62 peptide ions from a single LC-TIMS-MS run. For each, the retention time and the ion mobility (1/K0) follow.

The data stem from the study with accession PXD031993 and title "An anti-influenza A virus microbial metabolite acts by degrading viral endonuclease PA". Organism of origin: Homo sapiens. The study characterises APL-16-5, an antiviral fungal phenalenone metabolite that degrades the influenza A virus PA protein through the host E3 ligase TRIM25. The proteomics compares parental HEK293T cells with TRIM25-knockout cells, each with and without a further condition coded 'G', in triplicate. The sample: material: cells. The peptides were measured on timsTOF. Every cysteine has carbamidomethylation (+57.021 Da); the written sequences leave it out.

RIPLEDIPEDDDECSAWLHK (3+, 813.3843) RT 51.3 min; 1/K0 = 0.997
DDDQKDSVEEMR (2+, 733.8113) RT 11.0 min; 1/K0 = 1.001
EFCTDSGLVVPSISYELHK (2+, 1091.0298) RT 62.7 min; 1/K0 = 1.342
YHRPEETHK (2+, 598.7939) RT 0.9 min; 1/K0 = 0.889
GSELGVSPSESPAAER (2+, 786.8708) RT 23.3 min; 1/K0 = 1.015
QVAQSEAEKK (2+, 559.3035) RT 2.0 min; 1/K0 = 0.884
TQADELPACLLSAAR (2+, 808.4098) RT 61.3 min; 1/K0 = 1.065
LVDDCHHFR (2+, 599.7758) RT 8.5 min; 1/K0 = 0.936
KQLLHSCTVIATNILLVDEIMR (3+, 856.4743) RT 76.8 min; 1/K0 = 1.004
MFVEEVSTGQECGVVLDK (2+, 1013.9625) RT 52.2 min; 1/K0 = 1.191
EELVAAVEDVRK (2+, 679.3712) RT 34.6 min; 1/K0 = 1.022
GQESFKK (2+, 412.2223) RT 5.1 min; 1/K0 = 0.759
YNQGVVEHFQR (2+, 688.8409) RT 18.8 min; 1/K0 = 1.007
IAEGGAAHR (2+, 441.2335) RT 6.4 min; 1/K0 = 0.827
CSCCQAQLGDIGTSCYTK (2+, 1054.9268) RT 33.0 min; 1/K0 = 1.176
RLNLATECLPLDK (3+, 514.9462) RT 43.4 min; 1/K0 = 0.817
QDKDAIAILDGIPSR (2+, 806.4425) RT 53.3 min; 1/K0 = 1.061
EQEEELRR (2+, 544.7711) RT 7.2 min; 1/K0 = 0.858
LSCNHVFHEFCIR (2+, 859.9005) RT 35.2 min; 1/K0 = 1.117
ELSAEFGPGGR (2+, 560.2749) RT 28.6 min; 1/K0 = 0.884
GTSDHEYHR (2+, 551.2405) RT 1.1 min; 1/K0 = 0.865
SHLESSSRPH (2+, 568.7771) RT 4.7 min; 1/K0 = 0.897
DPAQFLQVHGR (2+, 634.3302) RT 34.5 min; 1/K0 = 0.946
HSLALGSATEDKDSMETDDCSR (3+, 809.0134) RT 19.6 min; 1/K0 = 0.978
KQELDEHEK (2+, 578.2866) RT 4.1 min; 1/K0 = 0.869
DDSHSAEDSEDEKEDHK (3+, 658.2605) RT 5.2 min; 1/K0 = 0.856
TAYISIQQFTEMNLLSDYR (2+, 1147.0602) RT 83.6 min; 1/K0 = 1.277
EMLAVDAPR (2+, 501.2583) RT 30.0 min; 1/K0 = 0.880
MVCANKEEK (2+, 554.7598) RT 6.6 min; 1/K0 = 0.933
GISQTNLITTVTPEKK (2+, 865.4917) RT 36.8 min; 1/K0 = 1.172
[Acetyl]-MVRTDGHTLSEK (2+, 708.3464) RT 20.6 min; 1/K0 = 1.004
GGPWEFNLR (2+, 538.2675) RT 55.2 min; 1/K0 = 0.856
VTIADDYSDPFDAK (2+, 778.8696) RT 50.4 min; 1/K0 = 1.058
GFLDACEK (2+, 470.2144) RT 26.6 min; 1/K0 = 0.820
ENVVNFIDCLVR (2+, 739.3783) RT 82.5 min; 1/K0 = 0.994
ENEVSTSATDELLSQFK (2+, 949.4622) RT 64.0 min; 1/K0 = 1.177
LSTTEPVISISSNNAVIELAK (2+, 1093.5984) RT 69.5 min; 1/K0 = 1.287
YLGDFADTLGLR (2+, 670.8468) RT 68.9 min; 1/K0 = 0.967
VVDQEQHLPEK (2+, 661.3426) RT 9.7 min; 1/K0 = 0.979
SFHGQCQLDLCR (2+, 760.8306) RT 23.4 min; 1/K0 = 1.028
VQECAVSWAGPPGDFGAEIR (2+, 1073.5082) RT 62.3 min; 1/K0 = 1.209
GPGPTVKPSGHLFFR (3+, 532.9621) RT 33.8 min; 1/K0 = 0.852
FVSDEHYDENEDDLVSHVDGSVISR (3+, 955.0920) RT 46.7 min; 1/K0 = 1.040
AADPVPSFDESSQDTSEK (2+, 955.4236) RT 32.2 min; 1/K0 = 1.132
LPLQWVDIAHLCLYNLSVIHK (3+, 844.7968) RT 84.3 min; 1/K0 = 1.059
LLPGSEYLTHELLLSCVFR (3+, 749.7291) RT 82.7 min; 1/K0 = 0.919
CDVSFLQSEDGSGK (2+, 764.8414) RT 34.7 min; 1/K0 = 1.035
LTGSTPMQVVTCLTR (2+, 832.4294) RT 62.8 min; 1/K0 = 1.074
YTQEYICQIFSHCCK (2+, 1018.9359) RT 50.6 min; 1/K0 = 1.247
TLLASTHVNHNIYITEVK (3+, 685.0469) RT 37.8 min; 1/K0 = 0.926
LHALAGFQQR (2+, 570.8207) RT 22.7 min; 1/K0 = 0.900
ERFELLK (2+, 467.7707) RT 29.8 min; 1/K0 = 0.840
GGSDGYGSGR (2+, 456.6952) RT 6.8 min; 1/K0 = 0.800
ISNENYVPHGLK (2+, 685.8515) RT 22.8 min; 1/K0 = 1.004
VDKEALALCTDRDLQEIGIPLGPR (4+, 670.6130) RT 66.4 min; 1/K0 = 0.952
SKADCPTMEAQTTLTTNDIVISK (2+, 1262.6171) RT 44.8 min; 1/K0 = 1.326
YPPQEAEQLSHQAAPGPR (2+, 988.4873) RT 24.8 min; 1/K0 = 1.247
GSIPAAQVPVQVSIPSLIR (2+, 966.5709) RT 77.7 min; 1/K0 = 1.177
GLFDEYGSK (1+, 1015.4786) RT 37.6 min; 1/K0 = 1.180
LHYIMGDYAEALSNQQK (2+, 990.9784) RT 48.1 min; 1/K0 = 1.177
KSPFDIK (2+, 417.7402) RT 21.2 min; 1/K0 = 0.769
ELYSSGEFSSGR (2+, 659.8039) RT 26.6 min; 1/K0 = 0.952